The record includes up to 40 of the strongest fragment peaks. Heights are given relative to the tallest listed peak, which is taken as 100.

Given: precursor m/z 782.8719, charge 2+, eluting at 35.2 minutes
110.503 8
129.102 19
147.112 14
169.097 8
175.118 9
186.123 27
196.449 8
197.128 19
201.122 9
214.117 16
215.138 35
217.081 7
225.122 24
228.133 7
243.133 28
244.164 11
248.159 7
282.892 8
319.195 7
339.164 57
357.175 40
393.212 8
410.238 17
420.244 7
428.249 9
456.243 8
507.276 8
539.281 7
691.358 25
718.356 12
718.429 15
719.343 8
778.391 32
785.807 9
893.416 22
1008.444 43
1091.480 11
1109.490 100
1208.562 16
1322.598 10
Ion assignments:
129.102 → y1-H2O
147.112 → y1
186.123 → internal NV-CO
201.122 → internal VT
214.117 → internal NV
215.138 → a2
217.081 → internal TD
225.122 → b2-H2O
228.133 → internal LN
243.133 → b2
248.159 → y2
319.195 → y3
339.164 → b3-H2O
357.175 → b3
420.244 → y4
428.249 → a4
456.243 → b4
507.276 → y5
539.281 → b5-H2O
691.358 → y7
778.391 → y8
893.416 → y9
1008.444 → y10
1091.480 → y11-H2O
1109.490 → y11
1208.562 → y12
1322.598 → y13
Interpretation: ELNVTDDSPSSTATK, 99%
Formula: C63H105N17O29
Calculated mass: 1563.7264 Da
Precursor mass error: +1.8 ppm
Intensity explained: 81%
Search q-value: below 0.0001
Protein: Phosphatidylinositol 4,5-bisphosphate 5-phosphatase A (INPP5J, A0A671UWM9)
Position in protein: 534-548
Observed mass: 1563.729 Da
Residues the ladder does not order: E1-L2, P9-S10

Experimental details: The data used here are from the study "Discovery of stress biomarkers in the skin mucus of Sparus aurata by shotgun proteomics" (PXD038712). The origin of the sample is Sparus aurata. Experimental condition: material: skin mucus; treatment: hypoxia. Protease: trypsin. Measurements were performed with Q Exactive as the instrument.